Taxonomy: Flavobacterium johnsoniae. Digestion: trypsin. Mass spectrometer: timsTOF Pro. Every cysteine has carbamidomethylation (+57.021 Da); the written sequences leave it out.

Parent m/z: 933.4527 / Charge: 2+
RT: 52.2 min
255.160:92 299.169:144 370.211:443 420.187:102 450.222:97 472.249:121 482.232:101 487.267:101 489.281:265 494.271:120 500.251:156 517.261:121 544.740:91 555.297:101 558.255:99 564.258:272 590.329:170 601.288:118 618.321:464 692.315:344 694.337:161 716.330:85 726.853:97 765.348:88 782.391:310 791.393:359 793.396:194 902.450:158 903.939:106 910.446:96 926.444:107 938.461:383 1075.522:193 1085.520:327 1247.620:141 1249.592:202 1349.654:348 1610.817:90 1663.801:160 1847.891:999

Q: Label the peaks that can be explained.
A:
m/z 618.321: b6
m/z 370.211: b4
m/z 938.461: y8
m/z 791.393: y7
m/z 1349.654: y11
m/z 692.315: y6
m/z 1085.520: y9
m/z 564.258: y5
m/z 1075.522: b9
m/z 590.329: a6
m/z 1663.801: y14-H2O
m/z 500.251: b5-NH3
m/z 299.169: b3
m/z 601.288: b6-NH3
m/z 450.222: y4
m/z 910.446: b8-H2O

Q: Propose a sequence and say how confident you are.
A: {"ALNAFTYFFVQNESSK": 0.99}

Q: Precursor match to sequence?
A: Taking 933.4571 as the calculated m/z, the error equals -4.7 ppm.

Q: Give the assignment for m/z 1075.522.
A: The ion at m/z 1075.522 is b9, corresponding to the first 9 residues (ALNAFTYFF), charge 1+.